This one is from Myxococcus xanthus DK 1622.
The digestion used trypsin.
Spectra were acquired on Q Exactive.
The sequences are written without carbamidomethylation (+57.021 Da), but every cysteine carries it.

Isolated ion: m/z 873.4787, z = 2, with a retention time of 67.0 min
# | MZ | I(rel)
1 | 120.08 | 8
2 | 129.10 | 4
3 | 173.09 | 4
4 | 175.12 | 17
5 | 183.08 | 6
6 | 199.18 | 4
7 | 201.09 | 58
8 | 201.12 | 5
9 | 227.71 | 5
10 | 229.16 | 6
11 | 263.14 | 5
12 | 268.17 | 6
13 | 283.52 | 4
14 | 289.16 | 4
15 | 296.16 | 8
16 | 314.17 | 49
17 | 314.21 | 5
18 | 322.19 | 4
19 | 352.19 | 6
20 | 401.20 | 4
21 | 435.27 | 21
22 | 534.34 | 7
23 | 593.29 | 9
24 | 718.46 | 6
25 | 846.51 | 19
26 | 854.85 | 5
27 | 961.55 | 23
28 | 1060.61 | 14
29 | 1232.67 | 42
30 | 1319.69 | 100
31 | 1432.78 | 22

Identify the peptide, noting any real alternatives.
1. EALLSGDVDQALVLFR (confident)

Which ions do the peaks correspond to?
y1 at 175.12, y2 at 322.19, y3 at 435.27, y4 at 534.34, y6 at 718.46, y7 at 846.51, y8 at 961.55, y9 at 1060.61, y11 at 1232.67, y12 at 1319.69, y13 at 1432.78, b2 at 201.09, b3 at 314.17, b2-H2O at 183.08, b3-H2O at 296.16, a2 at 173.09, int. LS at 201.12, int. LLS at 314.21, imm(F) at 120.08

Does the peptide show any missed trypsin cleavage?
No, none.

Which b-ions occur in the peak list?
b2 and b3.

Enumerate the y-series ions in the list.
y1, y2, y3, y4, y6, y7, y8, y9, y11, y12 and y13.

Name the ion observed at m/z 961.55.
m/z 961.55 is due to y8, that is, the last 8 residues (DQALVLFR), charge 1+.